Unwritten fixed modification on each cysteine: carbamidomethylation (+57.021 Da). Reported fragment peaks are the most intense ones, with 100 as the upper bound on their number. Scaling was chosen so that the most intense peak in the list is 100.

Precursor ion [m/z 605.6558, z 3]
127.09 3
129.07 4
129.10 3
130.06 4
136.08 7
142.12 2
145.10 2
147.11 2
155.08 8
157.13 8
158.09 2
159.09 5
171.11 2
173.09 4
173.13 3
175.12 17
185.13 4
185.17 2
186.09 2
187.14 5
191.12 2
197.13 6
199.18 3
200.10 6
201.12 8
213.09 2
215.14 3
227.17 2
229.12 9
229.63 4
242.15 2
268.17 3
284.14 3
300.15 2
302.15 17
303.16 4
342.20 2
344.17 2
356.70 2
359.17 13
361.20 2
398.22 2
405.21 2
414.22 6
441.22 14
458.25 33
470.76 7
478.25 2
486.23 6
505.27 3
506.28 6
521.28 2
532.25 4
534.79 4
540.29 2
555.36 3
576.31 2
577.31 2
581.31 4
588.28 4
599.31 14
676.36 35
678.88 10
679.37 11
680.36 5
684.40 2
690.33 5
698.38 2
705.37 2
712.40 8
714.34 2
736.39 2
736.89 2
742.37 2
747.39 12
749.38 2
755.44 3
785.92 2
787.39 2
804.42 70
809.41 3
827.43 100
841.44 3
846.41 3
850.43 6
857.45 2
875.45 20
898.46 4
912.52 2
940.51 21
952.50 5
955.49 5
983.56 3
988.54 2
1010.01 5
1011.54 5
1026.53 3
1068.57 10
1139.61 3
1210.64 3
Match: ERAELLDLAGAAFPWR, probability 0.99
Modified residues: none
Elemental formula: C83H127N23O23
Calculated mass: 1813.9475 Da
Mass error: -1.1 ppm
Share of listed intensity explained: 68%
Bond coverage: 12 of 15
Species: Frankia alni
Observed mass: 1813.946 Da
Residues the ladder does not order: E1-E4
Fragment annotation:
129.07 → internal-AG
157.13 → internal-LA-CO
158.09 → y1-NH3
159.09 → immonium W
175.12 → y1
185.13 → internal-LA
199.18 → internal-LL-CO
200.10 → internal-AGA
201.12 → internal-LD-CO
227.17 → internal-LL
229.12 → internal-LD
229.63 → y3 2+
242.15 → internal-LAG
300.15 → internal-DLA
342.20 → internal-LLD
344.17 → y2-NH3
356.70 → b6 2+
361.20 → y2
405.21 → b7-H2O 2+
414.22 → b7 2+
441.22 → y3-NH3
458.25 → y3
470.76 → b8 2+
486.23 → b4
506.28 → b9 2+
534.79 → b10 2+
581.31 → b5-H2O
599.31 → b5
676.36 → y5
684.40 → a6
712.40 → b6
747.39 → y6
787.39 → y7-NH3
804.42 → y7
809.41 → b7-H2O
827.43 → b7
875.45 → y8
912.52 → a8
940.51 → b8
988.54 → y9
1068.57 → b10
1139.61 → b11
1210.64 → b12

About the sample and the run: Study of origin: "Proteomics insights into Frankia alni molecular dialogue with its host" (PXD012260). Origin (species): Frankia alni ACN14a. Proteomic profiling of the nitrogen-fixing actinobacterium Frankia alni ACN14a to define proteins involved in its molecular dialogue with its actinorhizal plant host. Recorded for this sample: strain: ACN14a. Proteins were digested with trypsin. MS/MS acquired on Q Exactive.